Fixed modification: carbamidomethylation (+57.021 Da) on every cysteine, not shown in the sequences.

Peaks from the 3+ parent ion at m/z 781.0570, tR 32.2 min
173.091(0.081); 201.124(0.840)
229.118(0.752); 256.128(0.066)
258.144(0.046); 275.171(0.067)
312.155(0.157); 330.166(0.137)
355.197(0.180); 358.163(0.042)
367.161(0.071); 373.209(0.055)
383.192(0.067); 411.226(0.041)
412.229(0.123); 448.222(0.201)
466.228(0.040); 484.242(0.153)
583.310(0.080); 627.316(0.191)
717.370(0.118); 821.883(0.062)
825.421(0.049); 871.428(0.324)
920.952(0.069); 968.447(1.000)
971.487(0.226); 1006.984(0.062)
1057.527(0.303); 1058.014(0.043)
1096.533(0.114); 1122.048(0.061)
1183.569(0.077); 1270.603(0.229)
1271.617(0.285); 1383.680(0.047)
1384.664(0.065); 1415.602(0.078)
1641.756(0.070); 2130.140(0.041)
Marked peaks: 275.171 is y2 +QK, 412.229 is y3 +H, 627.316 is y5 +SQ, 968.447 is y8 +PED, 1096.533 is y9 +K, 1183.569 is y10 +S, 1270.603 is y11 +S, 1383.680 is y12 +I, 1641.756 is y14 +EE, 229.118 is b2 +VE, 330.166 is b3 +T, 258.144 is y2-NH3, 312.155 is b3-H2O, 383.192 is b4-H2O, 484.242 is b5-H2O, 583.310 is b6-H2O, 201.124 is a2, 173.091 is int. TA, 355.197 is int. KPE, 358.163 is int. VEE, 373.209 is int. TATV
Peptide call: VETATVVEEISSKPEDSQHQK (firm, 99%)
PTMs: none
Elemental formula: C98H161N27O39
Mass error: +2.0 ppm
Backbone bonds with an ion: 11 of 20
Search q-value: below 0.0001
Protein match: AMP-activated protein kinase glycogen-binding domain-containing protein (SMACR_07073, A0A8S8ZLW7)
Residues: 281-301
Order taken from the database: V1-E2, A4-V7, P14-D16, S17-Q18, Q20-K21

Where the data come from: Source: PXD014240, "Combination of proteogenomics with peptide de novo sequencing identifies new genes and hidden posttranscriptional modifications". The material is from Sordaria macrospora. The proteins were cleaved with trypsin.